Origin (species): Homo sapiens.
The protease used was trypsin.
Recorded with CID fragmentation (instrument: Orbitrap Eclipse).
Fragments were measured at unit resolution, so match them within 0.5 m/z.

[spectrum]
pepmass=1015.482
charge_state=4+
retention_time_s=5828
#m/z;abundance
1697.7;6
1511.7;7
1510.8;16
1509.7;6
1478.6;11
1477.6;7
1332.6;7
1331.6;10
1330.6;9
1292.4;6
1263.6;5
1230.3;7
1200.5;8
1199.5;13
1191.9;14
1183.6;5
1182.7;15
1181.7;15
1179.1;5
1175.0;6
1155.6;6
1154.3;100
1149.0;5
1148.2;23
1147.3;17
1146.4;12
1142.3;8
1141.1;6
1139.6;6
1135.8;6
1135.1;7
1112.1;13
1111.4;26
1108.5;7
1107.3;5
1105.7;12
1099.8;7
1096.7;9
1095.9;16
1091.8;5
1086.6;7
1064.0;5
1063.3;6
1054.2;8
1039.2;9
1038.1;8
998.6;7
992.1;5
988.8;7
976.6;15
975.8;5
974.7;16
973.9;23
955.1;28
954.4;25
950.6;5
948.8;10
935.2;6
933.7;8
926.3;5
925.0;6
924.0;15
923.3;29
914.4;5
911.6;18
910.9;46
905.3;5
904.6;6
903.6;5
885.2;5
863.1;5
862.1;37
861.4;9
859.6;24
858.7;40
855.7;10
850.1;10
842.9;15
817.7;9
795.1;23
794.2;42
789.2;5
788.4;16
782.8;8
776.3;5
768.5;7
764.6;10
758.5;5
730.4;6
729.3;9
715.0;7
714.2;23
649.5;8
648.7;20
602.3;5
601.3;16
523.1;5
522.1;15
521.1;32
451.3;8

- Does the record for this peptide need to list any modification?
  Yes, as follows: carbamidomethylation on C24 and a TMTpro tag on K34.

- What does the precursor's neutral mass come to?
  4057.899 Da, found by subtracting 1.00728 from the m/z and multiplying the difference by 4.

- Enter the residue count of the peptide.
  Its length is 34 residues.

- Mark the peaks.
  [(451.3, "y1"), (601.3, "b5"), (602.3, "b5 isotope"), (648.7, "y9(2+)"), (714.2, "y10(2+)"), (729.3, "b7"), (764.6, "y17(3+)"), (788.4, "y18(3+)"), (794.2, "y11(2+)"), (858.7, "y12(2+)"), (910.9, "y21(3+)"), (923.3, "y13(2+)"), (954.4, "y22(3+)"), (973.9, "y14(2+)"), (1038.1, "y15(2+)"), (1095.9, "y16(2+)"), (1146.4, "y17(2+)"), (1181.7, "y18(2+) or y8-NH3"), (1199.5, "b12"), (1200.5, "b12 isotope"), (1330.6, "b13"), (1477.6, "b14"), (1697.7, "b16")]

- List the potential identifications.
  NEEDIGAGDQGLMFGYATDETEEC[Carbamidomethyl]MPLTIVLAHK[TMTpro]
Confidence: 99%

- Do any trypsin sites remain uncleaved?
  No missed cleavages.

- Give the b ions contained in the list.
  b5, b7, b12, b13, b14 and b16.